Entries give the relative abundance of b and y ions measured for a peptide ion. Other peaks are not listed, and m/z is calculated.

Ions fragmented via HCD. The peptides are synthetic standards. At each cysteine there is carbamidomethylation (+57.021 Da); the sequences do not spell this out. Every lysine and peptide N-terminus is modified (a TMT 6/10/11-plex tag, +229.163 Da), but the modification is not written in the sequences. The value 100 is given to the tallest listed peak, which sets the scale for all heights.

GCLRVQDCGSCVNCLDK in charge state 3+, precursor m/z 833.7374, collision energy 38
mz 287.192 intens 5 <b1>
mz 358.707 intens 12 <b4++>
mz 376.276 intens 100 <y1>
mz 408.242 intens 2 <b5++>
mz 447.222 intens 10 <b2>
mz 472.271 intens 8 <b6++>
mz 491.303 intens 43 <y2>
mz 529.784 intens 74 <b7++>
mz 560.306 intens 8 <b3>
mz 604.387 intens 26 <y3>
mz 609.800 intens 4 <b8++>
mz 638.310 intens 7 <b9++>
mz 681.826 intens 8 <b10++>
mz 761.842 intens 31 <b11++>
mz 764.417 intens 23 <y4>
mz 811.376 intens 14 <b12++>
mz 815.476 intens 3 <b5>
mz 868.397 intens 20 <b13++>
mz 878.460 intens 34 <y5>
mz 943.534 intens 3 <b6>
mz 948.413 intens 7 <b14++>
mz 977.529 intens 8 <y6>
mz 1004.955 intens 2 <b15++>
mz 1026.995 intens 2 <y15++>
mz 1058.561 intens 16 <b7>
mz 1062.468 intens 16 <b16++>
mz 1137.559 intens 3 <y7>
mz 1281.613 intens 3 <y9>
mz 1441.644 intens 4 <y10>

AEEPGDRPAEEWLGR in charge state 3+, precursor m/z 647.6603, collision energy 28
mz 175.119 intens 9 <y1>
mz 232.140 intens 3 <y2>
mz 301.207 intens 2 <b1>
mz 430.250 intens 9 <b2>
mz 479.243 intens 7 <y8++>
mz 492.751 intens 34 <b7++>
mz 531.304 intens 16 <y4>
mz 557.294 intens 36 <y9++>
mz 559.292 intens 66 <b3>
mz 641.317 intens 13 <b10++>
mz 643.318 intens 4 <y11++>
mz 660.346 intens 6 <y5>
mz 691.844 intens 100 <y12++>
mz 705.839 intens 22 <b11++>
mz 713.367 intens 2 <b5>
mz 756.365 intens 7 <y13++>
mz 789.389 intens 2 <y6>
mz 798.878 intens 9 <b12++>
mz 820.887 intens 2 <y14++>
mz 828.394 intens 15 <b6>
mz 855.420 intens 8 <b13++>
mz 860.426 intens 2 <y7>
mz 883.931 intens 8 <b14++>
mz 957.479 intens 16 <y8>

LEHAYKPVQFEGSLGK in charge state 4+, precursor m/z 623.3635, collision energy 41
mz 273.694 intens 2 <y3++>
mz 305.182 intens 54 <b3++>
mz 340.700 intens 23 <b4++>
mz 343.254 intens 11 <b1>
mz 376.276 intens 21 <y1>
mz 400.910 intens 40 <b6+++>
mz 422.232 intens 6 <b5++>
mz 433.297 intens 100 <y2>
mz 466.283 intens 8 <b8+++>
mz 472.297 intens 49 <b2>
mz 508.969 intens 6 <b9+++>
mz 546.381 intens 22 <y3>
mz 557.992 intens 1 <b10+++>
mz 600.861 intens 73 <b6++>
mz 609.356 intens 21 <b3>
mz 633.413 intens 11 <y4>
mz 649.387 intens 5 <b7++>
mz 680.393 intens 18 <b4>
mz 690.435 intens 35 <y5>
mz 698.921 intens 16 <b8++>
mz 762.951 intens 15 <b9++>
mz 819.477 intens 8 <y6>
mz 824.495 intens 1 <y11++>
mz 836.485 intens 2 <b10++>
mz 843.456 intens 8 <b5>
mz 901.006 intens 2 <b11++>
mz 929.517 intens 2 <b12++>
mz 966.546 intens 5 <y7>

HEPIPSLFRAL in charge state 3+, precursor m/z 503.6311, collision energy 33
mz 184.118 intens 1 <b1++>
mz 248.639 intens 6 <b2++>
mz 297.166 intens 100 <b3++>
mz 353.708 intens 5 <b4++>
mz 359.240 intens 1 <y3>
mz 367.229 intens 13 <b1>
mz 402.242 intens 20 <y7++>
mz 496.272 intens 35 <b2>
mz 506.309 intens 6 <y4>
mz 507.311 intens 3 <y9++>
mz 593.324 intens 10 <b3>
mz 619.393 intens 7 <y5>
mz 706.409 intens 31 <b4>
mz 803.477 intens 46 <y7>

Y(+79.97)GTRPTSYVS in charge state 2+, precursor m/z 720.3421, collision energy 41
mz 106.050 intens 9 <y1>
mz 205.118 intens 73 <y2>
mz 473.200 intens 100 <b1>
mz 493.239 intens 17 <b6++>
mz 530.221 intens 51 <b2>
mz 536.755 intens 35 <b7++>
mz 618.287 intens 74 <b8++>
mz 631.269 intens 94 <b3>
mz 653.314 intens 37 <y6>
mz 667.821 intens 75 <b9++>
mz 787.370 intens 53 <b4>
mz 809.415 intens 20 <y7>
mz 910.463 intens 11 <y8>
mz 967.484 intens 47 <y9>

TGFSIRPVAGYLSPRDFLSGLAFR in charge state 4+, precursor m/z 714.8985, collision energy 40
mz 175.119 intens 67 <y1>
mz 322.187 intens 6 <y2>
mz 331.218 intens 11 <b1>
mz 388.239 intens 10 <b2>
mz 393.224 intens 7 <y3>
mz 446.266 intens 44 <b6++>
mz 494.793 intens 1 <b7++>
mz 506.309 intens 4 <y4>
mz 535.308 intens 29 <b3>
mz 544.327 intens 4 <b8++>
mz 563.330 intens 17 <y5>
mz 579.845 intens 4 <b9++>
mz 608.356 intens 35 <b10++>
mz 611.351 intens 7 <b15+++>
mz 622.340 intens 61 <b4>
mz 639.851 intens 12 <y11++>
mz 649.693 intens 18 <b16+++>
mz 650.362 intens 56 <y6>
mz 683.367 intens 6 <y12++>
mz 689.888 intens 50 <b11++>
mz 698.716 intens 6 <b17+++>
mz 735.424 intens 18 <b5>
mz 739.909 intens 6 <y13++>
mz 745.751 intens 3 <y20+++>
mz 746.430 intens 29 <b12++>
mz 763.446 intens 25 <y7>
mz 765.421 intens 4 <b19+++>
mz 784.428 intens 35 <b20+++>
mz 789.946 intens 35 <b13++>
mz 821.441 intens 7 <y14++>
mz 822.123 intens 19 <b21+++>
mz 838.472 intens 3 <b14++>
mz 842.792 intens 7 <y23+++>
mz 845.802 intens 18 <b22+++>
mz 849.952 intens 22 <y15++>
mz 885.470 intens 50 <y16++>
mz 894.825 intens 17 <b23+++>
mz 910.515 intens 42 <y8>
mz 916.523 intens 1 <b15++>
mz 935.005 intens 14 <y17++>
mz 983.531 intens 100 <y18++>
mz 1025.542 intens 33 <y9>
mz 1061.581 intens 3 <y19++>
mz 1104.112 intens 3 <b18++>
mz 1161.640 intens 3 <y21++>
mz 1176.139 intens 10 <b20++>
mz 1232.681 intens 3 <b21++>
mz 1263.684 intens 6 <y23++>
mz 1378.768 intens 6 <b11>

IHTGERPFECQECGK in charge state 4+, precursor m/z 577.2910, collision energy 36
mz 217.152 intens 2 <y2++>
mz 240.660 intens 17 <b2++>
mz 291.184 intens 10 <b3++>
mz 297.168 intens 11 <y3++>
mz 319.695 intens 8 <b4++>
mz 343.254 intens 28 <b1>
mz 376.276 intens 27 <y1>
mz 384.216 intens 14 <b5++>
mz 389.887 intens 2 <b8+++>
mz 432.901 intens 11 <b9+++>
mz 433.297 intens 100 <y2>
mz 462.267 intens 13 <b6++>
mz 480.313 intens 31 <b2>
mz 486.245 intens 11 <b10+++>
mz 510.793 intens 1 <b7++>
mz 528.931 intens 4 <b11+++>
mz 571.945 intens 2 <b12+++>
mz 584.327 intens 12 <b8++>
mz 593.328 intens 85 <y3>
mz 638.382 intens 2 <b4>
mz 648.849 intens 66 <b9++>
mz 722.370 intens 26 <y4>
mz 728.864 intens 31 <b10++>
mz 767.425 intens 7 <b5>
mz 792.893 intens 30 <b11++>
mz 850.429 intens 3 <y5>
mz 857.414 intens 17 <b12++>
mz 863.398 intens 1 <y12++>
mz 913.922 intens 1 <y13++>
mz 923.526 intens 1 <b6>

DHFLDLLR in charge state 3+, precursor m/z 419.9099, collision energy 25
mz 175.119 intens 8 <y1>
mz 241.632 intens 26 <b2++>
mz 288.203 intens 5 <y2>
mz 315.166 intens 42 <b3++>
mz 315.203 intens 2 <y5++>
mz 345.197 intens 10 <b1>
mz 371.708 intens 11 <b4++>
mz 388.737 intens 5 <y6++>
mz 401.287 intens 21 <y3>
mz 429.221 intens 25 <b5++>
mz 457.266 intens 4 <y7++>
mz 482.256 intens 100 <b2>
mz 485.763 intens 4 <b6++>
mz 516.314 intens 79 <y4>
mz 629.398 intens 58 <y5>
mz 776.466 intens 10 <y6>

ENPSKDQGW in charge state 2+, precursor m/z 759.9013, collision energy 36
mz 205.097 intens 2 <y1>
mz 359.213 intens 27 <b1>
mz 473.256 intens 46 <b2>
mz 507.803 intens 9 <b5++>
mz 523.777 intens 3 <y7++>
mz 565.316 intens 100 <b6++>
mz 570.308 intens 5 <b3>
mz 629.346 intens 22 <b7++>
mz 657.856 intens 14 <b8++>
mz 862.462 intens 10 <y5>
mz 949.494 intens 9 <y6>
mz 1046.547 intens 60 <y7>
mz 1129.625 intens 3 <b6>
mz 1160.590 intens 23 <y8>

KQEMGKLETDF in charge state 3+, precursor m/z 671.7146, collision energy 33
mz 166.086 intens 16 <y1>
mz 281.113 intens 16 <y2>
mz 294.218 intens 40 <b1++>
mz 358.247 intens 28 <b2++>
mz 382.161 intens 4 <y3>
mz 422.768 intens 100 <b3++>
mz 488.289 intens 32 <b4++>
mz 516.799 intens 12 <b5++>
mz 587.428 intens 16 <b1>
mz 695.428 intens 12 <b6++>
mz 715.487 intens 4 <b2>
mz 751.970 intens 8 <b7++>
mz 816.492 intens 12 <b8++>
mz 844.529 intens 4 <b3>
mz 924.529 intens 4 <b10++>
mz 975.570 intens 4 <b4>
mz 1038.567 intens 16 <y7>
mz 1169.607 intens 12 <y8>
mz 1298.650 intens 4 <y9>
mz 1426.708 intens 4 <y10>